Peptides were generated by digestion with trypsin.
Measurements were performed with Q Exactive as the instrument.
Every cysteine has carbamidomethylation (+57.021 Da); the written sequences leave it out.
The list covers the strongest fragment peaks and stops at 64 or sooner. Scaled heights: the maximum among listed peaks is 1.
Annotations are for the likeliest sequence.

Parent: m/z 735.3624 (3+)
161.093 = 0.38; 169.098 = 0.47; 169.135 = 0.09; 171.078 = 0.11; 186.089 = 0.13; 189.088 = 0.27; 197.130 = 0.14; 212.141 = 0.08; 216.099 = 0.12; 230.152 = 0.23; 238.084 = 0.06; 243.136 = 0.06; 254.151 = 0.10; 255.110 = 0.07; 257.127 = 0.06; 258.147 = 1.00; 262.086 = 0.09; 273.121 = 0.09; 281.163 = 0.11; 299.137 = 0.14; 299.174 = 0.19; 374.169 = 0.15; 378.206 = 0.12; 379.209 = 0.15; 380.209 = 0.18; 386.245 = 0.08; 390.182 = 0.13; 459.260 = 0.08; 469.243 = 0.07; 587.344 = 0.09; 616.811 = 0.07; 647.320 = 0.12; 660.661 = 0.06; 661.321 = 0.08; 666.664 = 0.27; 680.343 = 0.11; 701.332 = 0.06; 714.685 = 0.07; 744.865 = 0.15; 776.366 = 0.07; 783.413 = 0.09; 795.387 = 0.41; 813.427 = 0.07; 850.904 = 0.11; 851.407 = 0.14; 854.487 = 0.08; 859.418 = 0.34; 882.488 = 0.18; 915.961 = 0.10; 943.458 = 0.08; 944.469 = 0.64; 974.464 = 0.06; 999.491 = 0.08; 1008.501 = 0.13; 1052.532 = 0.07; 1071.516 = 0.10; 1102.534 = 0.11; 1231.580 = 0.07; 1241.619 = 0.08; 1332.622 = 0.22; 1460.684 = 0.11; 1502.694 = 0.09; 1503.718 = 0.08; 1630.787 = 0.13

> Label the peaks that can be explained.
161.093: y2 | 169.098: internal PA | 171.078: b2-H2O | 186.089: internal QG | 189.088: b2 | 212.141: internal TK-H2O | 216.099: internal SQ | 230.152: internal TK | 243.136: internal LE | 255.110: internal SQG-H2O | 258.147: y3 | 262.086: internal CT | 273.121: internal SQG | 299.137: b3-H2O | 299.174: internal QGL | 374.169: b4 | 386.245: y4 | 390.182: internal CTK | 469.243: b5-H2O | 647.320: y6 | 680.343: y12++ | 744.865: y13++ | 776.366: y7 | 795.387: y14++ | 850.904: y15-NH3++ | 851.407: y15-NH3++ isotope | 859.418: y15++ | 915.961: y16++ | 944.469: y17++ | 999.491: y18-H2O++ | 1008.501: y18++ | 1102.534: prec++

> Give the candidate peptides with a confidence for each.
TSQGLQTEQRADLECTKPAA
Probability: 99%
Also possible: none close